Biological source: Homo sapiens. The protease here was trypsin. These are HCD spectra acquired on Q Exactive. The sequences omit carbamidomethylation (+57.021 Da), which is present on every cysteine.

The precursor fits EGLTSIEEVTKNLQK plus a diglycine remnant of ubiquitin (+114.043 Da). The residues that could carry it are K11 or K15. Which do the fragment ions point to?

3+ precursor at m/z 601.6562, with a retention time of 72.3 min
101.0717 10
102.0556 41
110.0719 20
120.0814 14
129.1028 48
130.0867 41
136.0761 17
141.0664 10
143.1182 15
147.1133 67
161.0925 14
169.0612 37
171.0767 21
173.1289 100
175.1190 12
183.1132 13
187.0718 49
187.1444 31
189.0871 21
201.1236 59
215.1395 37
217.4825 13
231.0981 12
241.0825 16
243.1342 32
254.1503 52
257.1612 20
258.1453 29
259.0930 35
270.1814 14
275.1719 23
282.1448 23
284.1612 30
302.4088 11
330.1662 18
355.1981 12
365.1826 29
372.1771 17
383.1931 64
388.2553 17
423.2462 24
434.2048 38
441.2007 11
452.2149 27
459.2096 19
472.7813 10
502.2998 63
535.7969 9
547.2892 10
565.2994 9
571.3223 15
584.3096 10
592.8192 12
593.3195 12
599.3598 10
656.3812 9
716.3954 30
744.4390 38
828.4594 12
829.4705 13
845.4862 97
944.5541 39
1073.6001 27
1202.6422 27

Site assignment: K11 (EGLTSIEEVTK[GG]NLQK). On the basis of y_1 at 147.1133, y_2 at 275.1719 and y_3 at 388.2553, the site that fits is K11, not K15.

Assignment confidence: confident, 99%
Assignments: 101.07: immonium Q, 102.06: a_1, 129.10: y_1-18, 130.09: y_1-17, 147.11: y_1, 161.09: internal-TS-28, 169.06: b_2-18, 171.08: internal-TS-18, 173.13: internal-SI-28, 183.11: internal-SI-18, 187.07: b_2, 187.14: internal-LT-28, 189.09: internal-TS, 201.12: internal-SI, 215.14: internal-LT, 231.10: internal-EE-28, 241.08: internal-EE-18, 243.13: internal-IE, 257.16: y_2-18, 258.15: y_2-17, 259.09: internal-EE, 275.17: y_2, 282.14: b_3-18, 330.17: internal-SIE, 372.18: internal-IEE, 383.19: b_4-18, 388.26: y_3, 423.25: y_6^2, 459.21: internal-SIEE, 472.78: y_7^2, 502.30: y_4, 571.32: internal-TK[GG]NL, 592.82: y_9-18^2, 593.32: y_9-18^2 M+1, 744.44: y_5, 828.46: y_6-17, 845.49: y_6, 944.55: y_7, 1073.60: y_8, 1202.64: y_9